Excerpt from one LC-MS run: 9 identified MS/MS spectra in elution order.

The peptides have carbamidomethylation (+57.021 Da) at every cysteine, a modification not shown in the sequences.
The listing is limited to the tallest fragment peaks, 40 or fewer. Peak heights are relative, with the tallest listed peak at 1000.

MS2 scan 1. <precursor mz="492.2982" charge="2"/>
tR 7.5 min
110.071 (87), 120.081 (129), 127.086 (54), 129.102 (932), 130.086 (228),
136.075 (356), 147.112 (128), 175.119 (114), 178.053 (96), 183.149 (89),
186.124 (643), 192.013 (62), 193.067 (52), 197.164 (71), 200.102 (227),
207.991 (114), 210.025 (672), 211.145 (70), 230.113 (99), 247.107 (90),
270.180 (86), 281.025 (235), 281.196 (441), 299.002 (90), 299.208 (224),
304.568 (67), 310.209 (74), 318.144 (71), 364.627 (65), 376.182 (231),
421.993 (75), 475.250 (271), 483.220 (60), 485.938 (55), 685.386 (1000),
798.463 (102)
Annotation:
147.112  y1 +K
376.182  y3 +ND
475.250  y4 +V
685.386  y6 +PI
798.463  y7 +L
186.124  b2 +GK
299.208  b3 +L
129.102  y1-H2O
130.086  y1-NH3
281.196  b3-H2O
183.149  int. LP-CO
211.145  int. LP
310.209  int. PIV
Call: GKLPIVNDK
Confidence: probable, 85%
Mods: none
Precursor error: +0.7 ppm
From protein: Inosine-5'-monophosphate dehydrogenase (impdh, Q54QQ0)
Location: 209-217
Taxon: Dictyostelium discoideum

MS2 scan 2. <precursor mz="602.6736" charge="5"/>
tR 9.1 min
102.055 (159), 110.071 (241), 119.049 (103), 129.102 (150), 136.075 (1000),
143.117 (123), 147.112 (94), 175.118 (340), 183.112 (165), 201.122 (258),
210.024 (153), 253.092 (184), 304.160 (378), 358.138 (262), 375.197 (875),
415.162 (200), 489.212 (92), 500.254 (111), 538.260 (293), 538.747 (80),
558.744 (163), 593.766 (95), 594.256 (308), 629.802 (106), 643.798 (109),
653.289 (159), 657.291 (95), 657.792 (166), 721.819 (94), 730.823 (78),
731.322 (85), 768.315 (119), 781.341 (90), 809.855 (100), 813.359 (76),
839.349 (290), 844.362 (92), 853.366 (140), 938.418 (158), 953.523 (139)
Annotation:
175.118  y1 +R
304.160  y2 +E
375.197  y3 +A
538.260  y4 +Y
653.289  y5 +D
768.315  y6 +D
839.349  y7 +A
938.418  y8 +V
730.823  y12++
781.341  y13++ +T
809.855  y14++ +G
853.366  y15++ +S
657.291  y11-H2O++
657.792  y11-NH3++
721.819  y12-H2O++
844.362  y15-H2O++
358.138  b3-H2O
415.162  b4-H2O
558.744  b10-H2O++
643.798  b12-H2O++
102.055  a1
201.122  a2
253.092  int. HD
110.071  immonium H
136.075  immonium Y
731.322  y12++ isotope
Call: EVM(+15.99)GIAQHHDAVSGTEQQHVADDYAER
Confidence: probable, 90%
Mods: oxidation on M3
Precursor error: -0.1 ppm
From protein: Lysosomal alpha-mannosidase (manA, P34098)
Location: 412-438
Taxon: Dictyostelium discoideum

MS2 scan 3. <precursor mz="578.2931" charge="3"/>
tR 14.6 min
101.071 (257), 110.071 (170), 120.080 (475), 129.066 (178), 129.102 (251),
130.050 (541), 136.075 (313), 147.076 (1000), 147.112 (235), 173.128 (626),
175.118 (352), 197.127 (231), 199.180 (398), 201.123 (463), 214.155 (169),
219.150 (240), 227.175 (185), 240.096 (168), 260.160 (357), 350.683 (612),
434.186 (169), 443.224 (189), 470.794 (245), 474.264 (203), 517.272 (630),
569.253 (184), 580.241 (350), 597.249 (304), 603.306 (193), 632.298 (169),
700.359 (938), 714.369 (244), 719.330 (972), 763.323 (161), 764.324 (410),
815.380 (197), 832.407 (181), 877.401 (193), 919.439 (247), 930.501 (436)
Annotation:
175.118  y1 +R
474.264  y4 +EGI
603.306  y5 +E
700.359  y6 +P
350.683  y6++
815.380  y7 +D
201.123  b2 +SL
173.128  a2
Call: SLVTETSSLDPEEGIR
Confidence: probable, 90%
Mods: none
Precursor error: +2.8 ppm
From protein: Citrate synthase, mitochondrial (cs, Q553V1)
Location: 68-83
Taxon: Dictyostelium discoideum

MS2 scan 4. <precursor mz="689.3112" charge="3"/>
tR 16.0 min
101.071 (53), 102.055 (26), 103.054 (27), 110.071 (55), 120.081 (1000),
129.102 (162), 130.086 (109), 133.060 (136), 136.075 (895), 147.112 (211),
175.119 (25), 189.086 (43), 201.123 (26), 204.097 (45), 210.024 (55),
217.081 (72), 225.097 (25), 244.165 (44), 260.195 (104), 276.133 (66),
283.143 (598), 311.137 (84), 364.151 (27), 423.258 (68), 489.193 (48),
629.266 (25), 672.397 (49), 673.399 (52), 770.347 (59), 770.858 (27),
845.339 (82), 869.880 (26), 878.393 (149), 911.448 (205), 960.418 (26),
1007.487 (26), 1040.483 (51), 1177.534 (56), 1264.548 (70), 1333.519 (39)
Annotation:
147.112  y1 +K
260.195  y2 +L
423.258  y3 +Y
911.448  y7
1040.483  y8 +E
878.393  y14++
311.137  b2 +FY
129.102  y1-H2O
130.086  y1-NH3
869.880  y14-NH3++
283.143  a2
189.086  int. SE-CO
217.081  int. SE
225.097  int. SH
276.133  int. FQ
364.151  int. SEF
489.193  int. PEFD
101.071  immonium Q
102.055  immonium E
110.071  immonium H
120.081  immonium F
136.075  immonium Y
Call: FYSEFQSHEPEFDYLK
Confidence: confident, 99%
Mods: none
Precursor error: +0.6 ppm

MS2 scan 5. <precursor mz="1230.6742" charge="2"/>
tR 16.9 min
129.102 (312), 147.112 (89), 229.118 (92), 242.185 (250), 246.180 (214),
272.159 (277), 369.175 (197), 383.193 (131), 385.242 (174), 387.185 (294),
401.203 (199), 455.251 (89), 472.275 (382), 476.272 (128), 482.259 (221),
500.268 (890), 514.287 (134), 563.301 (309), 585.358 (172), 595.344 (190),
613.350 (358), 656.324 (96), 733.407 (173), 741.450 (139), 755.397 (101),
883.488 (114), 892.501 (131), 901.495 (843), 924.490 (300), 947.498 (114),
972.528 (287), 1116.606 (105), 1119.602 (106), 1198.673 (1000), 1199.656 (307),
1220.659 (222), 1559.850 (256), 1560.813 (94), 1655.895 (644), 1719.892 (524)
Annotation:
147.112  y1 +K
246.180  y2 +V
476.272  y4 +TE
563.301  y5 +S
733.407  y7 +GL
901.495  y9 +PA
972.528  y10 +A
1119.602  y11 +F
1220.659  y12 +T
1719.892  y17
924.490  y18++ +K
1116.606  y22++
229.118  b2 +VE
387.185  b4 +TG
500.268  b5 +I
613.350  b6 +I
741.450  b7 +K
1559.850  b15
129.102  y1-H2O
883.488  y9-H2O
1655.895  y17-CH4SO
892.501  y18-CH4SO++
369.175  b4-H2O
482.259  b5-H2O
595.344  b6-H2O
472.275  a5
585.358  a6
1198.673  precursor-CH4SO++
242.185  int. IK
272.159  int. TGI
385.242  int. TGII
401.203  int. ETGI
Call: VETGIIKPGM(+15.99)VVTFAPAGLSTEVK
Confidence: confident, 99%
Mods: oxidation on M10
Precursor error: -0.3 ppm

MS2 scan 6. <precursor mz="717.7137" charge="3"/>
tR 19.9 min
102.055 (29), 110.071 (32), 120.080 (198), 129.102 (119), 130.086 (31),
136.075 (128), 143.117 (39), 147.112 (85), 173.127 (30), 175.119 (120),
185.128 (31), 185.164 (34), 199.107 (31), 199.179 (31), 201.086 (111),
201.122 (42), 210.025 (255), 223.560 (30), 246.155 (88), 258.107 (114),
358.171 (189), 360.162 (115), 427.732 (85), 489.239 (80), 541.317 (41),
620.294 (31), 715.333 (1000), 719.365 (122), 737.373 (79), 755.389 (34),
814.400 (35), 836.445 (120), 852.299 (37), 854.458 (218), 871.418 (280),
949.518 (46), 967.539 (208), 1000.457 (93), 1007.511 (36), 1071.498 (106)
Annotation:
175.119  y1 +R
246.155  y2 +A
489.239  y4 +NE
715.333  y6 +PE
358.171  y6++
814.400  y7 +V
871.418  y8 +G
1000.457  y9 +E
1071.498  y10 +A
755.389  b7
854.458  b8 +V
967.539  b9 +I
737.373  b7-H2O
836.445  b8-H2O
102.055  a1
199.107  a2
173.127  int. SI-CO
185.128  int. IA
201.086  int. AE
201.122  int. SI
258.107  int. AEG
Call: EPSIQTVVIIAEGVPENEAR
Confidence: confident, 99%
Mods: none
Precursor error: -1.2 ppm
From protein: Probable ATP-citrate synthase (acly, Q54YA0)
Location: 115-134
Taxon: Dictyostelium discoideum

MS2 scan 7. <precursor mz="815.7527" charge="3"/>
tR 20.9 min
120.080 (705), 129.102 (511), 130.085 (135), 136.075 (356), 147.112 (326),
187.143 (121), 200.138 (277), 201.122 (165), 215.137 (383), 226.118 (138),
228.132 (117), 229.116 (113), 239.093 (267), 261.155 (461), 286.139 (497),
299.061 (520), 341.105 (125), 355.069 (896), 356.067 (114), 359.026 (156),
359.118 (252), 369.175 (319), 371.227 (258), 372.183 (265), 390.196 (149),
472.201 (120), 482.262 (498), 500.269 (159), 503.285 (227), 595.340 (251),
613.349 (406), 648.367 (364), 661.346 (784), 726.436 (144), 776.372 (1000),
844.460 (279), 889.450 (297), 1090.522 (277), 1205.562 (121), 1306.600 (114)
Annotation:
147.112  y1 +K
261.155  y2 +N
390.196  y3 +E
503.285  y4 +L
661.346  y6 +GT
776.372  y7 +D
889.450  y8 +I
1090.522  y10 +SN
1205.562  y11 +D
1306.600  y12 +T
286.139  b3 +LGD
500.269  b5 +IT
613.349  b6 +L
726.436  b7 +L
129.102  y1-H2O
130.085  y1-NH3
372.183  y3-H2O
482.262  b5-H2O
595.340  b6-H2O
187.143  int. IT-CO
200.138  int. LN-CO
201.122  int. DI-CO
215.137  int. IT
228.132  int. LN
229.116  int. DI
Call: LGDITLLGELNTDSNIDGTLENK
Confidence: confident, 99%
Mods: none
Precursor error: +3.3 ppm
From protein: Uncharacterized protein (DDB_G0290371, Q54G71)
Location: 180-202
Taxon: Dictyostelium discoideum

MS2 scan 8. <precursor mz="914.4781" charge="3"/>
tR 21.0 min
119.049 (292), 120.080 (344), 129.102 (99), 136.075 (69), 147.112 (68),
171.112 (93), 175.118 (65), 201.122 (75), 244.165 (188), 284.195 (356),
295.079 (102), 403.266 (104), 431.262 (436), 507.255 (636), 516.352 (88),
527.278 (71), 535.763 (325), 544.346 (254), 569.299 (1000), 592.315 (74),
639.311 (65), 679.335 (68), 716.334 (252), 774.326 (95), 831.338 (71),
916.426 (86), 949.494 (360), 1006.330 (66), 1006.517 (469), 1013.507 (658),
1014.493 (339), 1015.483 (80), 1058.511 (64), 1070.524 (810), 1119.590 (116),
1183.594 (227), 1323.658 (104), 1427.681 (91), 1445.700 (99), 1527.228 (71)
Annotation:
147.112  y1 +K
244.165  y2 +P
569.299  y6
716.334  y7 +M(+15.99)
1013.507  y10 +PSI
507.255  y10++
1070.524  y11 +G
535.763  y11++
1183.594  y12 +L
171.112  b2 +GI
284.195  b3 +L
431.262  b4 +F
544.346  b5 +I
129.102  y1-H2O
403.266  a4
516.352  a5
201.122  int. SI
120.080  immonium F
Call: GILFIGTGVSGGEEGALLGPSIM(+15.99)PGGNPK
Confidence: probable, 90%
Mods: oxidation on M23
Precursor error: +0.7 ppm
From protein: 6-phosphogluconate dehydrogenase, decarboxylating (gnd, Q8TA03)
Location: 122-150
Taxon: Dictyostelium discoideum

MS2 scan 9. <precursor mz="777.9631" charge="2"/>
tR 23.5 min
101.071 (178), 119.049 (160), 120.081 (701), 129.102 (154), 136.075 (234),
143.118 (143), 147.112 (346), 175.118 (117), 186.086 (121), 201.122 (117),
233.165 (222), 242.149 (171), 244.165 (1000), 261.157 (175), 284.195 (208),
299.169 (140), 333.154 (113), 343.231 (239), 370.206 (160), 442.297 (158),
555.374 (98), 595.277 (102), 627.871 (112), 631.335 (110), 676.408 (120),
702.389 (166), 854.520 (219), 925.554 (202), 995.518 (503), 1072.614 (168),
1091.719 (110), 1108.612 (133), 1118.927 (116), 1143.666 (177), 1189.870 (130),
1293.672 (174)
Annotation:
147.112  y1 +K
244.165  y2 +P
343.231  y3 +V
442.297  y4 +V
555.374  y5 +L
854.520  y8 +DAL
925.554  y9 +A
1143.666  y11 +AF
284.195  b3 +LGI
129.102  y1-H2O
143.118  a2
242.149  int. IQ
299.169  int. GIQ
370.206  int. GIQA
101.071  immonium Q
120.081  immonium F
Call: LGIQAFADALLVVPK
Confidence: probable, 95%
Mods: none
Precursor error: -4.2 ppm
From protein: T-complex protein 1 subunit zeta (cct6, Q76NU3)
Location: 437-451
Taxon: Dictyostelium discoideum

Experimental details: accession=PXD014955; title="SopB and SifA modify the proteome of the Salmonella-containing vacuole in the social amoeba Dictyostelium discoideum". The study's record names Dictyostelium discoideum and Salmonella enterica subsp. enterica serovar Typhimurium str. 14028S. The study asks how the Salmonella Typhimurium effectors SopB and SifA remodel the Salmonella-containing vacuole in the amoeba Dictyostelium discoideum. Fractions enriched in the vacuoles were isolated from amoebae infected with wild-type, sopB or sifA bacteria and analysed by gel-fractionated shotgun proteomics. Vacuole-enriched fractions run on NuPAGE 4-12% gel, each lane cut into 10 slices, reduced, alkylated, in-gel trypsin digestion, C18 desalting; nano-LC (EASY-nLC 1000, 15 cm C18, 30 min gradient) on Q Exactive Plus, DDA top-10 HCD. Experimental condition: fraction: gel slice 5. Digested with trypsin. MS/MS fragmentation: HCD.